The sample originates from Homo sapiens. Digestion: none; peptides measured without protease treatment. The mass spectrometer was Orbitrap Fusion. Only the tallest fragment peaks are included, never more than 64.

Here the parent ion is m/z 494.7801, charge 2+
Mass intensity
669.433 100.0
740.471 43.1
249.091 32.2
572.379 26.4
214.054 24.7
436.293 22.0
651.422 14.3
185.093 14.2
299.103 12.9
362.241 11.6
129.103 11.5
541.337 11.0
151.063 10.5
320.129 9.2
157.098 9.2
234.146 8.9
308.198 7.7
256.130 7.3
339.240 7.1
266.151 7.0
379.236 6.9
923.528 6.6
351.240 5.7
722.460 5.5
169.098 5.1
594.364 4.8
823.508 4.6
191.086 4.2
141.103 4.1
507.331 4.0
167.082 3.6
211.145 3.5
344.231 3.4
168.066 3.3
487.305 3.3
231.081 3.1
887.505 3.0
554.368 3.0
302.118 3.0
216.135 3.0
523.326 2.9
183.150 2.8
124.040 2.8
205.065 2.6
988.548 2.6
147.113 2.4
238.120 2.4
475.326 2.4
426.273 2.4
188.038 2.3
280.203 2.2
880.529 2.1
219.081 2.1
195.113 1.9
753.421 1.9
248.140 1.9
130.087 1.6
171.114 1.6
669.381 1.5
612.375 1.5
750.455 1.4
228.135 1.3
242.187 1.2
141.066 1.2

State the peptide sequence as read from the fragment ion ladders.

Precursor (2+) at m/z 494.7801: neutral mass 987.546 Da.

With water plus a proton (19.018) as the starting point, the y ladder from the C-terminus reads:
y1 147.113: +128.095 = K
y2 234.146: +87.033 = S
y3 362.241: +128.095 = K
y4 475.326: +113.085 = L/I
y5 572.379: +97.053 = P
y6 669.433: +97.054 = P
y7 740.471: +71.038 = A
y8 887.505: +147.034 = M(+15.99)
Mass difference, last y ion to MH+: 101.05 = T

b series, read from the N-terminus, beginning at a proton (1.007):
b2 249.091: +248.084 = a gap that fits M(+15.99) + T (order open)
b3 320.129: +71.038 = A

It matches TM[+15.9949]APPIKSK, which is 987.542 Da by calculation. The mass differences alone cannot distinguish L from I.

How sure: 99%
Assigned peaks: 129.103 (y1-H2O), 130.087 (y1-NH3), 141.103 (AP-CO internal), 147.113 (y1), 169.098 (AP internal), 183.150 (PI-CO internal), 185.093 (b2-CH4SO), 191.086 (M[+15.9949]A-CO internal), 195.113 (PP internal), 211.145 (PI internal), 216.135 (y2-H2O), 219.081 (M[+15.9949]A internal), 231.081 (b2-H2O), 234.146 (y2), 242.187 (IK internal), 249.091 (b2), 256.130 (b3-CH4SO), 266.151 (APP internal), 302.118 (b3-H2O), 308.198 (PPI internal), 320.129 (b3), 339.240 (PIK internal), 344.231 (y3-H2O), 362.241 (y3), 379.236 (APPI internal), 426.273 (PIKS internal), 436.293 (PPIK internal), 475.326 (y4), 523.326 (PPIKS internal), 554.368 (y5-H2O), 572.379 (y5), 651.422 (y6-H2O), 669.433 (y6), 722.460 (y7-H2O), 740.471 (y7), 823.508 (y8-CH4SO), 887.505 (y8), 988.548 (precursor)